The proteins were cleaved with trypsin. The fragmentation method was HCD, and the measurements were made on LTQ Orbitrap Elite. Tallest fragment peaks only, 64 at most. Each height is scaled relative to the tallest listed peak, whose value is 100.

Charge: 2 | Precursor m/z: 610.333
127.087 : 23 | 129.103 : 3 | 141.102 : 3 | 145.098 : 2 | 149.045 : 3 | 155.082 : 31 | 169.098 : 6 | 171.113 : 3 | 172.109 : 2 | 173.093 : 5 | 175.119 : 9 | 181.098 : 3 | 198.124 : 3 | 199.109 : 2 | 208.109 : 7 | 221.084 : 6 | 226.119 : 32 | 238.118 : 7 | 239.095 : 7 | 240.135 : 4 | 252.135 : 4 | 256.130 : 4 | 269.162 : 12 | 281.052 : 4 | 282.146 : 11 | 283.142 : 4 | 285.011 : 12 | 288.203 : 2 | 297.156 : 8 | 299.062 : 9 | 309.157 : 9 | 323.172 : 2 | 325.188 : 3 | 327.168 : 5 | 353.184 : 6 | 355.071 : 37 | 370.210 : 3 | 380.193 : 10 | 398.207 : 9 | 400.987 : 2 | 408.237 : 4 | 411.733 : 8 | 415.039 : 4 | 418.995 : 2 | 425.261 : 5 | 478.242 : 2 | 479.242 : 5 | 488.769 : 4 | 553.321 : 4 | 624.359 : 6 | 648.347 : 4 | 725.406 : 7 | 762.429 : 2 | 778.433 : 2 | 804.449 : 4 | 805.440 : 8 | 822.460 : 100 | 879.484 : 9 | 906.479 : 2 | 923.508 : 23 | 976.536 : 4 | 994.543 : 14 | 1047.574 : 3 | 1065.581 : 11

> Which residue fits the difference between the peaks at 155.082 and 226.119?
A gap of 71.037 fits alanine (A), residue mass 71.037.

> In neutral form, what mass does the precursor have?
1218.651 Da. Working: subtract the proton mass 1.00728 from the m/z, then multiply by 2.

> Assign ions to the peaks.
ion	m/z
y7	822.46
b3	226.12
b2	155.08
y8	923.51
a2	127.09
y9	994.54
a4	269.16
y10	1065.58
b5-H2O	380.19
y1	175.12
b5	398.21
y7^2+	411.73
b4	297.16
y7-NH3	805.44
y6	725.41
b3-H2O	208.11
int(PA)	169.10
y5	624.36
y3	425.26
int(AT)	173.09
y3-NH3	408.24
y9-H2O	976.54
int(PTAQHL)	648.35
int(PAA)	240.14
y4	553.32
y9-H2O^2+	488.77
y7-H2O	804.45
y10-H2O	1047.57
a3	198.12
a5	370.21
int(TP-H2O)	181.10
int(TP-CO)	171.11
int(PA-CO)	141.10
int(TP)	199.11
y8-NH3	906.48
int(AT-CO)	145.10
y2	288.20

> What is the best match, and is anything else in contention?
- GPAATPTAQHLR | 0.99

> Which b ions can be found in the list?
b2, b3, b4 and b5.